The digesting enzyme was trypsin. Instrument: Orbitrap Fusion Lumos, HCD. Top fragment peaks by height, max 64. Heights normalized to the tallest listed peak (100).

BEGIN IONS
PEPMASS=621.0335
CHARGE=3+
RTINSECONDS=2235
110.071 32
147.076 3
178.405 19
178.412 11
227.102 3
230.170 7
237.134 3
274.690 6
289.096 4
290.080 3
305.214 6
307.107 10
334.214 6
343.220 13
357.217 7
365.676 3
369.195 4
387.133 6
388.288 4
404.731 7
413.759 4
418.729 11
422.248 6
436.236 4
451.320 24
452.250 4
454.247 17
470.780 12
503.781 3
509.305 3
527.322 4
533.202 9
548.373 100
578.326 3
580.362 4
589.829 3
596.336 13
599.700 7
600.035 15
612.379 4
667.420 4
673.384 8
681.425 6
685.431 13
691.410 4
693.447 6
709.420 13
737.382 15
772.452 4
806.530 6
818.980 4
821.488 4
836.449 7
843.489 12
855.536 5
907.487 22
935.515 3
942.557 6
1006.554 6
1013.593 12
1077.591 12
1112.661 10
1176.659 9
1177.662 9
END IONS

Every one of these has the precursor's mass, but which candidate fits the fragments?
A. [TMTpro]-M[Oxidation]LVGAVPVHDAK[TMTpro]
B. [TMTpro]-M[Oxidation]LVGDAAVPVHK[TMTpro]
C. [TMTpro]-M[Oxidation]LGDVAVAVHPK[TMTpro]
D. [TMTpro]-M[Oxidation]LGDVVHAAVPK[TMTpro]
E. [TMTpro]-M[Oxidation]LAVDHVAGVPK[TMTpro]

Best fit: C
b and y ions with a match: 2 for A, 5 for B, 13 for C, 7 for D and 4 for E.

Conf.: firm, 99%
Fragment matches:
110.071 → Imm-H
237.134 → internal-VH
274.690 → y2++
305.214 → whole tag
343.220 → y3++
451.320 → y1
452.250 → b1
548.373 → y2
599.700 → precursor-CH4SO+++
600.035 → precursor-CH4SO+++ M+1
667.420 → y3-H2O
673.384 → b4-CH4SO
685.431 → y3
737.382 → b4
772.452 → b5-CH4SO
836.449 → b5
843.489 → b6-CH4SO
855.536 → y5
907.487 → b6
942.557 → b7-CH4SO
1006.554 → b7
1013.593 → b8-CH4SO
1077.591 → b8
1112.661 → b9-CH4SO
1176.659 → b9
1177.662 → b9 M+1